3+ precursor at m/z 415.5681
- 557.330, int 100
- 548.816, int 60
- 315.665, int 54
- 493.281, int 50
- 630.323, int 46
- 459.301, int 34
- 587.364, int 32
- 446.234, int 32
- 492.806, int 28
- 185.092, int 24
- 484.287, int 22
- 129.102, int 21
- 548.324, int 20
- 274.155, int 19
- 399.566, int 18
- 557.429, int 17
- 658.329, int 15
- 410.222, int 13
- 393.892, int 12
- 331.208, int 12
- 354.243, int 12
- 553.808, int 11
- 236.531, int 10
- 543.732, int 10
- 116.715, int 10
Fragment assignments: 459.301 y_4, 587.364 y_5, 492.806 y_8++, 557.330 y_9++, 658.329 b_5, 129.102 y_1-H2O, 484.287 y_8-NH3++, 548.324 y_9-H2O++, 548.816 y_9-NH3++
Call: MERLQQGVRK, 90%
Modifications: none
Elemental formula: C51H93N19O15S
Precursor error: +0.4 ppm
Matched intensity: 49%
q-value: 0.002
Protein: Excitatory amino acid transporter 1 (Slc1a3, P56564)
Precursor neutral mass: 1243.682 Da
Residues the ladder does not order: R3-Q5, G7-K10

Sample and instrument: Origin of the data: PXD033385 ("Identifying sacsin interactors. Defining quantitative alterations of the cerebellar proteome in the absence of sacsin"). Species listed for the study: Homo sapiens and Mus musculus. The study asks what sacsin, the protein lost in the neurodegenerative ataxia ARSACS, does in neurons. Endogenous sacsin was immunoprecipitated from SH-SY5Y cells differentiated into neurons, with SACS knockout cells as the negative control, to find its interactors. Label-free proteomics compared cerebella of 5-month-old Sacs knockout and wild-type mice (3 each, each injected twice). Recorded for this sample: strain: C57BL/6; material: cerebellum; genotype: wild type; extract: whole tissue lysate (8 M urea); method: Orbitrap Exploris 480. Digestion enzyme: trypsin. The method of fragmentation was HCD.